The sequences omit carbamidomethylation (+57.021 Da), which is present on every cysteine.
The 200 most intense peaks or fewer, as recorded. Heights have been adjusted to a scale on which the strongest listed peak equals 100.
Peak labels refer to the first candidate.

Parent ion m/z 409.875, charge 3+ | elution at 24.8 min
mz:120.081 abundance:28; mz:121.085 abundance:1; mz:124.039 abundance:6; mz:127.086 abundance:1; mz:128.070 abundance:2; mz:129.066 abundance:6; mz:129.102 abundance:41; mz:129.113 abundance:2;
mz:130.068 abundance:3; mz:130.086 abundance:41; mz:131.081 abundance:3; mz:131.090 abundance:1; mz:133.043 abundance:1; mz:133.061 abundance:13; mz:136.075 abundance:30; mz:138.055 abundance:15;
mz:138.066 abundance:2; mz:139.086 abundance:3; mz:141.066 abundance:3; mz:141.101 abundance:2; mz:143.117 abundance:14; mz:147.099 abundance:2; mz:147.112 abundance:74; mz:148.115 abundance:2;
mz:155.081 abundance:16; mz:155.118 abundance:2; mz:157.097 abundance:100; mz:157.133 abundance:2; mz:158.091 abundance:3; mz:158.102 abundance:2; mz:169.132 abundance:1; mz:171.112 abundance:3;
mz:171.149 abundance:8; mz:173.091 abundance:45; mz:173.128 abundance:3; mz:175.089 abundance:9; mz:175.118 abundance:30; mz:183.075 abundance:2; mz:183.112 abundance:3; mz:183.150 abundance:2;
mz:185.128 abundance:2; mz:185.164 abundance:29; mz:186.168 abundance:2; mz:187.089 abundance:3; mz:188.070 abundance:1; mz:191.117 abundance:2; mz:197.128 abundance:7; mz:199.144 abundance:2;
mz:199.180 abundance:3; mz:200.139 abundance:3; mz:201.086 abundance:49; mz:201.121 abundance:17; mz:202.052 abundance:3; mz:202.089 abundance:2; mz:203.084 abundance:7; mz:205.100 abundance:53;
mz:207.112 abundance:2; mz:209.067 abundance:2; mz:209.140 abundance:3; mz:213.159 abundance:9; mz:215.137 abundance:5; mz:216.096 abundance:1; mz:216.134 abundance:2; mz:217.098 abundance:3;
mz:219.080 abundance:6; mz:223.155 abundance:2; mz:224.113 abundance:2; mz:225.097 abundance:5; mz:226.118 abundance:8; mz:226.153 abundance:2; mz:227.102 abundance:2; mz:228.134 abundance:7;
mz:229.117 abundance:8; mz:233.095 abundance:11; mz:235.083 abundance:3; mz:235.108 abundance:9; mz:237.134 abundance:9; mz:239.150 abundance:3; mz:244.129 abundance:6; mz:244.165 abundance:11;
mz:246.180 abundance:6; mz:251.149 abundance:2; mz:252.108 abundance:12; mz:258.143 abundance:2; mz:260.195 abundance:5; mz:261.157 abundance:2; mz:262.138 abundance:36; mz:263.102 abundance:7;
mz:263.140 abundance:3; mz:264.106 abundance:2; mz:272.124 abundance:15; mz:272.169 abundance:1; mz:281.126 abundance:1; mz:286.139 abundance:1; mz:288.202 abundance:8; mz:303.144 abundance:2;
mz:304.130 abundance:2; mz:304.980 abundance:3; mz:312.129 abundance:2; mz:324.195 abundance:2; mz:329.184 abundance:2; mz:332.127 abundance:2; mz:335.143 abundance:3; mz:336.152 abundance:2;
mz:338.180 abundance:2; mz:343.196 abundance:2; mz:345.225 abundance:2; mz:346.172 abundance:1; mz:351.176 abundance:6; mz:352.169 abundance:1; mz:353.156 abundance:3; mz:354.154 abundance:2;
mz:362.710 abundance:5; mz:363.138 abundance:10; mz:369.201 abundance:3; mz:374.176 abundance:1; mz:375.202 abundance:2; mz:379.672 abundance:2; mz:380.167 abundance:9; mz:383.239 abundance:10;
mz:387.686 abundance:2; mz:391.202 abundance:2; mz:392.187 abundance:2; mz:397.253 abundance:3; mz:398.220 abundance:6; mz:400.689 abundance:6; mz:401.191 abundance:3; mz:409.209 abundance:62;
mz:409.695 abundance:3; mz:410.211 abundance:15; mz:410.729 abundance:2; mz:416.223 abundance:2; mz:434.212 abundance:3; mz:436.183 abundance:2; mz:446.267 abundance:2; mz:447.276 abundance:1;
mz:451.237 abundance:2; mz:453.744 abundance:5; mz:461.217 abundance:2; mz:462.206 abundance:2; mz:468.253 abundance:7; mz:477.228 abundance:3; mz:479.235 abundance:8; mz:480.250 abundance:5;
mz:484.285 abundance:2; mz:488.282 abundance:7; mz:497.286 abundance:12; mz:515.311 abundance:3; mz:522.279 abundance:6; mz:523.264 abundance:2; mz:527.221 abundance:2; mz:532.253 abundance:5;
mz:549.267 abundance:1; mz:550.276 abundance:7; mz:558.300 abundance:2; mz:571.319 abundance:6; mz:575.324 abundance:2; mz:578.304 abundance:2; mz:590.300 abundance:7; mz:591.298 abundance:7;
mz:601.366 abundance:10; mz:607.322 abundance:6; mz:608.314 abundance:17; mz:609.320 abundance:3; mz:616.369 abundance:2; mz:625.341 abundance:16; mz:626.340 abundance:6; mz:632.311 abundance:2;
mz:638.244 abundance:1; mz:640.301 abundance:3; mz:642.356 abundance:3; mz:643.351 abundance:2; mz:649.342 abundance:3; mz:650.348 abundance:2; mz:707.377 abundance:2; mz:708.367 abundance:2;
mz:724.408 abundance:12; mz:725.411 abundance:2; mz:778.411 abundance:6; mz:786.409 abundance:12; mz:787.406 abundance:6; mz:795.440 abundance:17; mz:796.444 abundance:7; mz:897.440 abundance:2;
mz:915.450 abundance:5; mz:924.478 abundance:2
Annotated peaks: 147.112 y1+ +K; 246.180 y2+ +V; 383.239 y3+ +H; 497.286 y4+ +N; 625.341 y5+ +Q; 724.408 y6+ +V; 362.710 y6++; 795.440 y7+ +A; 398.220 y7++; 924.478 y8+ +E; 233.095 b2+ +TM; 304.130 b3+ +A; 129.102 y1-H2O+; 130.086 y1-NH3+; 480.250 y4-NH3+; 608.314 y5-NH3+; 707.377 y6-NH3+; 778.411 y7-NH3+; 453.744 y8-H2O++; 532.253 b10-H2O++; 205.100 a2+; 272.124 int. AEA; 332.127 int. MAE; 351.176 int. NHV; 380.167 int. QNH; 479.235 int. VQNH; 131.090 y1-NH3+ M+1; 148.115 y1+ M+1; 609.320 y5-NH3+ M+1; 626.340 y5+ M+1; 725.411 y6+ M+1; 796.444 y7+ M+1
Plausible peptides:
* TMAEAVQNHVK (near certain, 99%)
PTMs: none; Calculated mass: 1226.6078 Da; Share of listed intensity explained: 30%; Cleavages seen: 9 of 10; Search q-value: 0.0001; Protein: Thioredoxin reductase 2, mitochondrial (Txnrd2, Q9JLT4); Taxon: Mus musculus; Stretches of unproven order: T1-M2

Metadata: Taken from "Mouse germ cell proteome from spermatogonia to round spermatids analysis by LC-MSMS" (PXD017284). The biological material was derived from Mus musculus. The sample: material: male germ cells; fraction: fraction 2. Proteins were cut into peptides with trypsin. Spectra from Q Exactive HF, fragmentation method HCD.